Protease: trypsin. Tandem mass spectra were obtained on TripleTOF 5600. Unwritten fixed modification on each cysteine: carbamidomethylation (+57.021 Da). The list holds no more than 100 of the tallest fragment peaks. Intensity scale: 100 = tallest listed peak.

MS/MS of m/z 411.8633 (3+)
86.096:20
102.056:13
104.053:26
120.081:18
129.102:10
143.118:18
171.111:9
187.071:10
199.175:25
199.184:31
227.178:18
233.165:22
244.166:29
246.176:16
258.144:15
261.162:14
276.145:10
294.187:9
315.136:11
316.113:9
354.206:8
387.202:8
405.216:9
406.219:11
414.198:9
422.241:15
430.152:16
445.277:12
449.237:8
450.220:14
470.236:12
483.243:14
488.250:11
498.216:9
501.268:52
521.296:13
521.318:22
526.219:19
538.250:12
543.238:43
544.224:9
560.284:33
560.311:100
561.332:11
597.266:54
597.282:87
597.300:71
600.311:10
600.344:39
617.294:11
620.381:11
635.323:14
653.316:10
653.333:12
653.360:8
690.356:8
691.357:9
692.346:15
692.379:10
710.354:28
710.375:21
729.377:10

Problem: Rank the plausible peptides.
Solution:
#1 GEENLMDAQVK (99%)

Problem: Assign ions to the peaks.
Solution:
imm. L/I 86.10
imm. E 102.06
imm. M 104.05
y1-18 129.10
b2 187.07
b3 316.11
internal DAQV 414.20
b4 430.15
y4 445.28
b5-17 526.22
b5 543.24
y5 560.31
precursor^2 617.29

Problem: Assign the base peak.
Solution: m/z: 560.311 | Ion: y5 | Description: the last 5 residues (DAQVK), charge 1+

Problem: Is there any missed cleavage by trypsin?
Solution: No missed cleavages.